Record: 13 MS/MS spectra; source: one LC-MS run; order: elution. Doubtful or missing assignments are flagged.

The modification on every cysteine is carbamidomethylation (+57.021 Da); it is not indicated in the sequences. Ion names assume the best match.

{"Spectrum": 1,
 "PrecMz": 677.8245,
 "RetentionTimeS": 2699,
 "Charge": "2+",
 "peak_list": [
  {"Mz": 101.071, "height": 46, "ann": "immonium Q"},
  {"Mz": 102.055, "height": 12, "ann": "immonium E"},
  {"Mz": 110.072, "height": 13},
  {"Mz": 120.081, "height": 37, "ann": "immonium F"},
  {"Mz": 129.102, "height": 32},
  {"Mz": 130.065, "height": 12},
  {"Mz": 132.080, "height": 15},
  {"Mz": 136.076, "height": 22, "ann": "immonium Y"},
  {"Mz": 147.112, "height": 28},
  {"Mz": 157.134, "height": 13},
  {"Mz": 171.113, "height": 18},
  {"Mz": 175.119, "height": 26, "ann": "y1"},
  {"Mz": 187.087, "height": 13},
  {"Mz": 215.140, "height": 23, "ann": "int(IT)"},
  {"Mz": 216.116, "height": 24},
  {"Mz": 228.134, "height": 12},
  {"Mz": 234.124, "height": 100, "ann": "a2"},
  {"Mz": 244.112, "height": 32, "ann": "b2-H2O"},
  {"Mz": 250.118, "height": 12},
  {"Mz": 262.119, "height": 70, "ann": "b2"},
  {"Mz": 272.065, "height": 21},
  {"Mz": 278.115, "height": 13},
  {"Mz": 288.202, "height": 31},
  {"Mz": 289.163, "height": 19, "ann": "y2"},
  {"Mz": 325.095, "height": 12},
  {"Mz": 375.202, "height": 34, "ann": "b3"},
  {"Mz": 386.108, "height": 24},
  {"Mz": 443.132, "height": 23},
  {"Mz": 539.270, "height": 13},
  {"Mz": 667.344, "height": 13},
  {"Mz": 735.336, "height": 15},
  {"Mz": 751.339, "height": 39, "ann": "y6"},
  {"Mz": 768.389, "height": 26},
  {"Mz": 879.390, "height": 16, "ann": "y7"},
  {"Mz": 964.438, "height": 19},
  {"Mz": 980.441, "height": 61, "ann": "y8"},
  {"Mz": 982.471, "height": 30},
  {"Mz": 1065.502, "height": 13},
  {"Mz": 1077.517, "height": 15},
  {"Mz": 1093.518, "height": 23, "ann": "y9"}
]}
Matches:
#1 NFITQGP[+15.9949]YENR [leaning, 70%]

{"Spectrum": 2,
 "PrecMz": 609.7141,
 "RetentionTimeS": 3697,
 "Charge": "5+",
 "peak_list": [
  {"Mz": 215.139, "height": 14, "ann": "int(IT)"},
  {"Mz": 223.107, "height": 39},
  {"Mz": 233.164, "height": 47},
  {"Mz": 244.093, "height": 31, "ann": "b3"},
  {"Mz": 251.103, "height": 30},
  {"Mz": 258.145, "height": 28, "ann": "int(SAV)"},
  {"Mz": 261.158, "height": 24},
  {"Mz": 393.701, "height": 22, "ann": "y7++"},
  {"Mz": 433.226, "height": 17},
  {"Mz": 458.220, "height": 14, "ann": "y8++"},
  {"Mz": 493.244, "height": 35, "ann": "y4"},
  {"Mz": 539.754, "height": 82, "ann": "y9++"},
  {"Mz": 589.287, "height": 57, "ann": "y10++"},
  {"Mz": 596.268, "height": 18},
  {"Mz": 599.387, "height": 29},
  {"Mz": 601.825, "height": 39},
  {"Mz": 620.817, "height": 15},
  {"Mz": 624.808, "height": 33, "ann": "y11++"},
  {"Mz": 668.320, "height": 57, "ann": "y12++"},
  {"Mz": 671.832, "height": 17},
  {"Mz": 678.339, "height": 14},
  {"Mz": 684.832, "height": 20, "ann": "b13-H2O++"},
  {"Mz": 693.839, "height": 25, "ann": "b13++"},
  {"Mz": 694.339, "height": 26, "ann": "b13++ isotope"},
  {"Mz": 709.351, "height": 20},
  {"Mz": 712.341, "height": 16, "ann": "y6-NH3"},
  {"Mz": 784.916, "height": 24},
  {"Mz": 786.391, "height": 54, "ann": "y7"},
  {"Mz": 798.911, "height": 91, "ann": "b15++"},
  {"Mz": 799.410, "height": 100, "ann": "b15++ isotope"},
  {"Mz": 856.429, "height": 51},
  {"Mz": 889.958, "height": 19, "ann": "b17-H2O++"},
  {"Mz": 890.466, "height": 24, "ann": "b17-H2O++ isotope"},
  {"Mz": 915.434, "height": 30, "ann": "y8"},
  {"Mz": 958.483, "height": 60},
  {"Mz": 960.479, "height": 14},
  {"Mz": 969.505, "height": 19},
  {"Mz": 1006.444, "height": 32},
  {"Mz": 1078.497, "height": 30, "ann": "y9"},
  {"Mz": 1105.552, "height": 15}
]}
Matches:
#1 GADINAPDKH[+15.9949]HITPLLSAVYEGHVSCVK [doubtful, 15%]
#2 GADINAPDKHH[+15.9949]ITPLLSAVYEGHVSCVK [doubtful, 15%]
#3 GADINAP[+15.9949]DKHHITPLLSAVYEGHVSCVK [doubtful, 5%]
The fragments leave the site open.

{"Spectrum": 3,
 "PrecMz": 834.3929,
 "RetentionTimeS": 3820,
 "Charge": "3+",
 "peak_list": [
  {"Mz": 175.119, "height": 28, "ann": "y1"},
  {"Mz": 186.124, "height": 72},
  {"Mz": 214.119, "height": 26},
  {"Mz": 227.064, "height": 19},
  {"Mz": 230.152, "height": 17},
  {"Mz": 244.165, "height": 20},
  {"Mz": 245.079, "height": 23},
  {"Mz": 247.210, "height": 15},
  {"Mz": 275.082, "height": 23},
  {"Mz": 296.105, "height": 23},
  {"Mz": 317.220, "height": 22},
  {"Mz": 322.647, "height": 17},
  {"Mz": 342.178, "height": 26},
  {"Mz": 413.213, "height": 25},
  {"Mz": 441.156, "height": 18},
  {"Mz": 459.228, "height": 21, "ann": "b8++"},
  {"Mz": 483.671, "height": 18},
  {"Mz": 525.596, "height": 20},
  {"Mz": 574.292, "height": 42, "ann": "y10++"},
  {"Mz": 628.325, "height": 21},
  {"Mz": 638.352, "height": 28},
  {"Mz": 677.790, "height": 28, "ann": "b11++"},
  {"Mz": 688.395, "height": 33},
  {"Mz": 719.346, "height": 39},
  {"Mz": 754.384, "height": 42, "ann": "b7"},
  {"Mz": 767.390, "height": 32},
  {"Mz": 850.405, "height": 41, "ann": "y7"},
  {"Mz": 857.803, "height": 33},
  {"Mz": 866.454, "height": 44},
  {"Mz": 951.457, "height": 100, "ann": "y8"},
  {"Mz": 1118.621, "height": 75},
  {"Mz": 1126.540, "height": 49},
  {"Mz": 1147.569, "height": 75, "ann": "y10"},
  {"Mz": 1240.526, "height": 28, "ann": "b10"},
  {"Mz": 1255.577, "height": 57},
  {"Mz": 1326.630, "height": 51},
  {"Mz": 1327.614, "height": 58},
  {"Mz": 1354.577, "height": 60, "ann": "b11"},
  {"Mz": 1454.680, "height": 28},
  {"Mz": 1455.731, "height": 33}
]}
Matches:
#1 ARPSDQVYCYNPVTDSWSTVR [fairly confident, 90%]
Modifications: only the fixed ones; Precursor mass error: +5.1 ppm; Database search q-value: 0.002; Organism: Mus musculus

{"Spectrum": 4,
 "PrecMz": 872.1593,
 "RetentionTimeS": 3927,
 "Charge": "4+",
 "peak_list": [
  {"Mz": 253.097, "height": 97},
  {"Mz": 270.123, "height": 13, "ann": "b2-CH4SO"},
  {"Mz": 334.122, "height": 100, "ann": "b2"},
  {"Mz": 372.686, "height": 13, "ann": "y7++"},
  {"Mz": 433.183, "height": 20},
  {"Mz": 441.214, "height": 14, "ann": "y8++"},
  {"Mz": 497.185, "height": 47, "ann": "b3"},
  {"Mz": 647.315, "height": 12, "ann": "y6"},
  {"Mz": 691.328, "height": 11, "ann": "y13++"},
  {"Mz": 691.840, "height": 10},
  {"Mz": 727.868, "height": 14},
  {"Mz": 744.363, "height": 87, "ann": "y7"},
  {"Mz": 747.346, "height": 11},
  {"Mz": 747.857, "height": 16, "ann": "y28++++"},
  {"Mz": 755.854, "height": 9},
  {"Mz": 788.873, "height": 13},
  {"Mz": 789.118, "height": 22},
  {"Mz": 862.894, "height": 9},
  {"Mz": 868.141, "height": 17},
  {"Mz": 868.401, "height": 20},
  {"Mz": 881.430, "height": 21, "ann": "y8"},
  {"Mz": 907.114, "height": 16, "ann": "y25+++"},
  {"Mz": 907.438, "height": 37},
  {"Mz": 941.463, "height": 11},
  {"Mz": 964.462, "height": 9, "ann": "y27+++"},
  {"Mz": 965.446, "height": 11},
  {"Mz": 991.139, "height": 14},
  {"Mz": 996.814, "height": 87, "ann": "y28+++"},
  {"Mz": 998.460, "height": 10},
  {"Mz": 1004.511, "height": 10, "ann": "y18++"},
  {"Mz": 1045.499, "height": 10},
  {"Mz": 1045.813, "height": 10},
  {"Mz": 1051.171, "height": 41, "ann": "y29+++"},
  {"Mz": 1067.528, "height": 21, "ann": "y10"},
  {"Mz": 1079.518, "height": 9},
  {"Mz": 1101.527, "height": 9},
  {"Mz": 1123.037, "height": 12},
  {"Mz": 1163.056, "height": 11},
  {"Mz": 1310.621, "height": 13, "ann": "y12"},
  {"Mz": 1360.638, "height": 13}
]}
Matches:
#1 WM[+15.9949]YPGDGPLQSNDKEQLQAGWSVHPGAQTDR isolated at M+1 [doubtful, 35%]
#2 WM[+15.9949]YPGDGPLQSNDKEQLQ[+0.9840]AGWSVHPGAQTDR [doubtful, 30%]
#3 WM[+15.9949]YPGDGPLQSN[+0.9840]DKEQLQAGWSVHPGAQTDR [doubtful, 15%]

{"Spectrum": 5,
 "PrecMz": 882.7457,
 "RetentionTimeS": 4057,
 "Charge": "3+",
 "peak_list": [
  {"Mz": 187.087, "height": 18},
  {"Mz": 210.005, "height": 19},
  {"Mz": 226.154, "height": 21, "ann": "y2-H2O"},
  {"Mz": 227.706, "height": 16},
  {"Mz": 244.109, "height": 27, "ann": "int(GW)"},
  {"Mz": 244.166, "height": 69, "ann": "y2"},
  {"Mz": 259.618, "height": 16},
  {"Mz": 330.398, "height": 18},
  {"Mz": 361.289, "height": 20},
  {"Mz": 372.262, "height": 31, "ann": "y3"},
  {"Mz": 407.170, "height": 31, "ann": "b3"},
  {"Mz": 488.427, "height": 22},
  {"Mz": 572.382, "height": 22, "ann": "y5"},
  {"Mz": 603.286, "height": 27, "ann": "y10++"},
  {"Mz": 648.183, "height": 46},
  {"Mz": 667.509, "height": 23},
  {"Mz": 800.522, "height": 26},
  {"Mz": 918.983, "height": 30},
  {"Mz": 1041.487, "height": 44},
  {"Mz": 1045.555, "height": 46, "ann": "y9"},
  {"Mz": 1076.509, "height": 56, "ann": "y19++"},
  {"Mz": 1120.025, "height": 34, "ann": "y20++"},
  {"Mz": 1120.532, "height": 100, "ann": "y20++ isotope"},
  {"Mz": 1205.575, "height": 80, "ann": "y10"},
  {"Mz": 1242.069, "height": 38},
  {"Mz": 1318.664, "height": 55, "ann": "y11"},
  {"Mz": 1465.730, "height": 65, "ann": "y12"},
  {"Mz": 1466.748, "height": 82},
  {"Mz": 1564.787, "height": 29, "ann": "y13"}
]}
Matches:
#1 YGWSADESGQVFICSQEESIKPK isolated at M+1 [leaning, 70%]
#2 YGWSADESGQ[+0.9840]VFICSQEESIKPK [doubtful, 15%]
The extra dalton could be deamidation or an isotope peak.
Organism: Mus musculus

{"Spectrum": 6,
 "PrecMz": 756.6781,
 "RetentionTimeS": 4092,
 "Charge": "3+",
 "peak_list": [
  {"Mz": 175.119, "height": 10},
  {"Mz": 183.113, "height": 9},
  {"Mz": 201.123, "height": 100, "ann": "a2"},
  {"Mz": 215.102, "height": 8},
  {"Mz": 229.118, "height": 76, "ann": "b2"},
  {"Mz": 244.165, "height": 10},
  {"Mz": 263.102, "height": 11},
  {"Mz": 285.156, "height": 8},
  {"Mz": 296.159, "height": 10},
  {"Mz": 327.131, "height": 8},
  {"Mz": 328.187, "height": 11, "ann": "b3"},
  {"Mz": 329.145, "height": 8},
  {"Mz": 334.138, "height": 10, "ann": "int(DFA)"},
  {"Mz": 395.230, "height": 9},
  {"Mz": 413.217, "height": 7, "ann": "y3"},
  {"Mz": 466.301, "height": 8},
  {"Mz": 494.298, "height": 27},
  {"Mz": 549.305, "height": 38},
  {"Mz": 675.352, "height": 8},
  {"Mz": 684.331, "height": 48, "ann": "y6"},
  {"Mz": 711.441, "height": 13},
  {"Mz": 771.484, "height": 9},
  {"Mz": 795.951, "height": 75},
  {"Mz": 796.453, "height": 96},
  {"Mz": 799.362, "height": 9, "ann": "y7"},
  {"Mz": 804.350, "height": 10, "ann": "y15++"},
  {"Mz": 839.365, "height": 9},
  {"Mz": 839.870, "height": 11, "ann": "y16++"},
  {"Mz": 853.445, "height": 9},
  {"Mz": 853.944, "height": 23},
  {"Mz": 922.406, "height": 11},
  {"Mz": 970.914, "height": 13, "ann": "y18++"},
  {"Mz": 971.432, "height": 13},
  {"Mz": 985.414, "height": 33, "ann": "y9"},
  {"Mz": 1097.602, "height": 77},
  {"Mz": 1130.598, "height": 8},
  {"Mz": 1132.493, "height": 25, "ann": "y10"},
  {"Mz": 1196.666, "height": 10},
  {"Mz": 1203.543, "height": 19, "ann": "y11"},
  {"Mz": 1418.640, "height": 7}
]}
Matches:
#1 DLVDFASTSQ[+0.9840]AFGEDPSSHEK [leaning, 75%]
#2 DLVDFASTSQAFGEDPSSHEK isolated at M+1 [doubtful, 15%]
The extra dalton could be deamidation or an isotope peak.
Organism: Mus musculus

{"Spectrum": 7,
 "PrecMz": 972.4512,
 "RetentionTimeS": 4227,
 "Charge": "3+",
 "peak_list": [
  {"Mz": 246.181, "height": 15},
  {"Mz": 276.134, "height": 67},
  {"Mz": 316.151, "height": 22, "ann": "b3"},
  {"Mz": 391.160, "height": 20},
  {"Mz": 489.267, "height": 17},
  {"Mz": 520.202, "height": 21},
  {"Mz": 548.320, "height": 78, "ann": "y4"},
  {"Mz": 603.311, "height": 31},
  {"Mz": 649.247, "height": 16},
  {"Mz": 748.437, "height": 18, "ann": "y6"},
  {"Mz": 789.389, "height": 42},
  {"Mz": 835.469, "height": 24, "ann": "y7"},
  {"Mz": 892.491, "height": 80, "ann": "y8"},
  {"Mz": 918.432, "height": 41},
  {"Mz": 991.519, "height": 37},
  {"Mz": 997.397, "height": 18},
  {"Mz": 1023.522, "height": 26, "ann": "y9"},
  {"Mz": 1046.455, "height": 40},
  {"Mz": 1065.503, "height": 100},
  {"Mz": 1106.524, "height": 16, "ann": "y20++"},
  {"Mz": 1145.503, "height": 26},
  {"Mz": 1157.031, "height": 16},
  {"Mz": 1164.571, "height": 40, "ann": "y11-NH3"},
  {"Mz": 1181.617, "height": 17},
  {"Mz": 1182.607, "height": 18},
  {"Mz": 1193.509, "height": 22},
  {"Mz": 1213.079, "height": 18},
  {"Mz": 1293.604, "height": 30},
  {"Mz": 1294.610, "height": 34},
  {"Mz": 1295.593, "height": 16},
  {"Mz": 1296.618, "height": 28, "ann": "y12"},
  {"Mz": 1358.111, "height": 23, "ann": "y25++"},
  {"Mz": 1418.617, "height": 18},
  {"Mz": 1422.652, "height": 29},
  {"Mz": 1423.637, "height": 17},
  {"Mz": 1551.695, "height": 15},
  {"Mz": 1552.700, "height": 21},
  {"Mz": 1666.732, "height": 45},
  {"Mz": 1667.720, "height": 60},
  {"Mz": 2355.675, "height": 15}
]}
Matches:
#1 SLDSAETYSQHAQ[+0.9840]SLDGTMGSSIPLYR [doubtful, 35%]
#2 SLDSAETYSQ[+0.9840]HAQSLDGTMGSSIPLYR [doubtful, 35%]
The fragments leave the site open.

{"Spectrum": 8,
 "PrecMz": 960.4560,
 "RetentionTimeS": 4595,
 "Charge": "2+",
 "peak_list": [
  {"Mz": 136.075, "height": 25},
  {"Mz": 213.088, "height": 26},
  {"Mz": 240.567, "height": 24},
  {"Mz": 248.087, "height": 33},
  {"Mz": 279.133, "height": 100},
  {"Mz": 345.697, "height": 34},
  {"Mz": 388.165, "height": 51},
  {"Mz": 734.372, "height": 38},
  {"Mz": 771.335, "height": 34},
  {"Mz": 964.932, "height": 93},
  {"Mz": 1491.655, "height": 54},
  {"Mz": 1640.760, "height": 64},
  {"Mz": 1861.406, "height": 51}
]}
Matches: unassigned

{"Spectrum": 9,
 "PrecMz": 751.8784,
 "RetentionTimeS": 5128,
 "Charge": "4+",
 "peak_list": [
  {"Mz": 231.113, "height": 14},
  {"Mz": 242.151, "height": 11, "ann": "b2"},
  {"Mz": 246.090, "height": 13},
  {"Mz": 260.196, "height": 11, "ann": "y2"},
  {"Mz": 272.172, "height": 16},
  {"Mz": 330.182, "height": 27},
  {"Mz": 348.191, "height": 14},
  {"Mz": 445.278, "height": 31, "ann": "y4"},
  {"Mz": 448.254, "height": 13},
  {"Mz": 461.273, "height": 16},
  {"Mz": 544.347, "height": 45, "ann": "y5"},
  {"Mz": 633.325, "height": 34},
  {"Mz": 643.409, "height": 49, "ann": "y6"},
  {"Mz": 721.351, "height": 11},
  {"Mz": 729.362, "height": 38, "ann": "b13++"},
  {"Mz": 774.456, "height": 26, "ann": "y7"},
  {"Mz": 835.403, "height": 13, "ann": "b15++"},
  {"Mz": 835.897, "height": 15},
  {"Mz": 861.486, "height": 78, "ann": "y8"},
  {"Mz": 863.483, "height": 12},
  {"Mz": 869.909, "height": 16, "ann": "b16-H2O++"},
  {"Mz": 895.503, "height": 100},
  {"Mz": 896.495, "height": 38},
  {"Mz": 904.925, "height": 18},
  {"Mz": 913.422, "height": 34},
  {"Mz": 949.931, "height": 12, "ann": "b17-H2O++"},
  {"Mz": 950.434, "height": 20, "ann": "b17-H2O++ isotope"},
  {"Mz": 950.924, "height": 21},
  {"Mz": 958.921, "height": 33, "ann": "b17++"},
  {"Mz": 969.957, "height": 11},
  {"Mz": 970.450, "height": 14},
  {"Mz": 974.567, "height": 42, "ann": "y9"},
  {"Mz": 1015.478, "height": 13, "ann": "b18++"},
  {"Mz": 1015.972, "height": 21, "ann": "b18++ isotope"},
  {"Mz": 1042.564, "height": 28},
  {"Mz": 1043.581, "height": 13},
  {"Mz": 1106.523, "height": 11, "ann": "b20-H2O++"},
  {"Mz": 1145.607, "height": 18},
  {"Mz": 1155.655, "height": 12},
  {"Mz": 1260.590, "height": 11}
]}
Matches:
#1 IQHSITAQDHQPTPDSCIISMVVGQLK isolated at M+1 [leaning, 80%]

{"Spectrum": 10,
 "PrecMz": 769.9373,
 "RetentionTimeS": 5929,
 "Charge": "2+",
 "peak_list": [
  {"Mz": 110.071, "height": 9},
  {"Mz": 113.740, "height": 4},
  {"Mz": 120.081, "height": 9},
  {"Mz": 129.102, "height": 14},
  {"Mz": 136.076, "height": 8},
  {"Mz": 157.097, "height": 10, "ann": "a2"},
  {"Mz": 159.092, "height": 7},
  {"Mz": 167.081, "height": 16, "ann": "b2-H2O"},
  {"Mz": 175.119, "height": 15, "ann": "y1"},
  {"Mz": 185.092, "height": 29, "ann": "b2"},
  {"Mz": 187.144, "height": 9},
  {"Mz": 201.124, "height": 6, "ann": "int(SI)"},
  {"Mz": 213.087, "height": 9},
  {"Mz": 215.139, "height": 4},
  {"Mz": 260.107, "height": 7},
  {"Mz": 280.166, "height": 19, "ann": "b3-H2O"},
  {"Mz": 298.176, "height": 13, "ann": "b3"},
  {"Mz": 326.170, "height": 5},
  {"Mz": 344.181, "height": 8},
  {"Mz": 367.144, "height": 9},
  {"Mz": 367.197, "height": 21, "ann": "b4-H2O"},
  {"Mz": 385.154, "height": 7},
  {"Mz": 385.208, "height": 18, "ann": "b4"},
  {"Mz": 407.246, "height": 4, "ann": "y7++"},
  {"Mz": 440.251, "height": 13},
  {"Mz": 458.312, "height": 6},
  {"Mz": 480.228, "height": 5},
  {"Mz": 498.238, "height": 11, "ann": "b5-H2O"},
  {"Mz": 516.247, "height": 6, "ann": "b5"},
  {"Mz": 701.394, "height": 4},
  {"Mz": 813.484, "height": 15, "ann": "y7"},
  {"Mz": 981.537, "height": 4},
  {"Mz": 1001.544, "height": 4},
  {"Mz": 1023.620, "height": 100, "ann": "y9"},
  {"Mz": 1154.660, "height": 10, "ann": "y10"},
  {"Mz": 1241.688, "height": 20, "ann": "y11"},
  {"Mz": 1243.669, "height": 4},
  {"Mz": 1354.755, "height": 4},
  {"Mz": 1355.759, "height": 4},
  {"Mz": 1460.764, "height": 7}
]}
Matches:
#1 PSISMPLPTVLLDR [fairly confident, 90%]
Modifications: none; Precursor mass error: +4.1 ppm; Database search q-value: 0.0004; Organism: Mus musculus

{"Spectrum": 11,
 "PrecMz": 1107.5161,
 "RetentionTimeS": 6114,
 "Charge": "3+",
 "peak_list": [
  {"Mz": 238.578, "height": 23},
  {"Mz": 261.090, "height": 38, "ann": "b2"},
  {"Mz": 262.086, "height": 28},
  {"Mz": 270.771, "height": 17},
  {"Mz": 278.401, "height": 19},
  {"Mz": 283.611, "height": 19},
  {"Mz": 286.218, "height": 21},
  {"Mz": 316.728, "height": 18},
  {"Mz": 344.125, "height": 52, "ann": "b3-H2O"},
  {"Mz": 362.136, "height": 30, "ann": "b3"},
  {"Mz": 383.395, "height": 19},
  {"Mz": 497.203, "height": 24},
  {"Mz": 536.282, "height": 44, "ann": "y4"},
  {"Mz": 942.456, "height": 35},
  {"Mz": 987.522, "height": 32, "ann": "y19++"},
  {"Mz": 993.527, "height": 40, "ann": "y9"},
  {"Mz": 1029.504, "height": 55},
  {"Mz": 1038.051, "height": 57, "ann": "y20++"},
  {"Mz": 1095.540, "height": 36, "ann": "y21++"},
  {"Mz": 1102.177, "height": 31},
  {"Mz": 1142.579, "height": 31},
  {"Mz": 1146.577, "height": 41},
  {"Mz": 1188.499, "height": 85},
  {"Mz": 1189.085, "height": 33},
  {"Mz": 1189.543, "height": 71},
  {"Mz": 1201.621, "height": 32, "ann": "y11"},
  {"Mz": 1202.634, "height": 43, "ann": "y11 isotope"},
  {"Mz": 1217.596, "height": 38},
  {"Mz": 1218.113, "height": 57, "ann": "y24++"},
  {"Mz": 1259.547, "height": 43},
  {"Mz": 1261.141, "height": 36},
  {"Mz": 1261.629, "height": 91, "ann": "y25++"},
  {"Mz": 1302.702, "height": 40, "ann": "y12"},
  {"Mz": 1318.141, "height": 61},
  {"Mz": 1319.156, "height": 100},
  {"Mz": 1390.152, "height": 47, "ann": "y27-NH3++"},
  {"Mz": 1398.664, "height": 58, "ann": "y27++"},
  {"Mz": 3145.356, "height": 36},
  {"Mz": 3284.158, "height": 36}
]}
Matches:
#1 METYCNSGSTDTSSVIN[+0.9840]AVTHALTAATPYTR [leaning, 80%]

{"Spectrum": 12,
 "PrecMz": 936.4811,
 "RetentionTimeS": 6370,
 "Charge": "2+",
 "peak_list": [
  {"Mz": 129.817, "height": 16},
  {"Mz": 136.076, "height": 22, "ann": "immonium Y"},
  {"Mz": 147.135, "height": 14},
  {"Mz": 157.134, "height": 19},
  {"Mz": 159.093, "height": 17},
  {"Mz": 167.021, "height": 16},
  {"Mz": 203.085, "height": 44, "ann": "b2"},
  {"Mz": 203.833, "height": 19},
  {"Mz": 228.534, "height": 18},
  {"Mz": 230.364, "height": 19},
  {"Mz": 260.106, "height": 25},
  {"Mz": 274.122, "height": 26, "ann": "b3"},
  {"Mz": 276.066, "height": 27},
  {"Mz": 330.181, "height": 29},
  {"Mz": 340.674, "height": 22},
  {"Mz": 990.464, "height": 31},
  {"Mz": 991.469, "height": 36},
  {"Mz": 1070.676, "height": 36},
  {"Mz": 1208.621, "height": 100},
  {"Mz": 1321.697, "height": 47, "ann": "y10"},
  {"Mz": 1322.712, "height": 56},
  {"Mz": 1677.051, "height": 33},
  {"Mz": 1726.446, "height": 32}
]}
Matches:
#1 AMAYLKIQRYEEAER isolated at M+1 [tentative, 60%]

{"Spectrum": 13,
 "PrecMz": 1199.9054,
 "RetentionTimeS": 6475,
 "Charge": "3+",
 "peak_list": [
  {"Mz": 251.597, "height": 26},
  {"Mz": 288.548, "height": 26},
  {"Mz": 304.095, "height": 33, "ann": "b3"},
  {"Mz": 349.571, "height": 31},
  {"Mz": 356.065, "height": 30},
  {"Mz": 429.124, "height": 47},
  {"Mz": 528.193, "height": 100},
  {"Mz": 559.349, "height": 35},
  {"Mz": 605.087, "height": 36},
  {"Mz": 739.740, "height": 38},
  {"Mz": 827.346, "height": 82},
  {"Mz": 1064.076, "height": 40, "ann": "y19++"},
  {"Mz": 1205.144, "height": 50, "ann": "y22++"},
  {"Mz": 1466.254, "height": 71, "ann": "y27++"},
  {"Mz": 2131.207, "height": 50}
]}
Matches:
#1 DGMFSESSFNSPQGVAIADN[+0.9840]VIYVADTENHLIR [doubtful, 20%]
#2 DGMFSESSFNSPQGVAIADNVIYVADTEN[+0.9840]HLIR [doubtful, 15%]
#3 DGMFSESSFNSPQ[+0.9840]GVAIADNVIYVADTENHLIR [doubtful, 5%]
#4 DGMFSESSFNSPQGVAIADNVIYVADTENHLIR isolated at M+1 [doubtful, 5%]

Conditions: The origin of the sample is Mus musculus. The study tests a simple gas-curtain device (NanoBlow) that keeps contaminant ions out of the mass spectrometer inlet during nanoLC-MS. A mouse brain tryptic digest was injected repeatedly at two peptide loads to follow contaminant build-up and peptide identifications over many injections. The sample: material: brain tryptic digest; dose: 100 ng peptide injected. Cleaved with trypsin. Spectra from Q Exactive, fragmentation method HCD.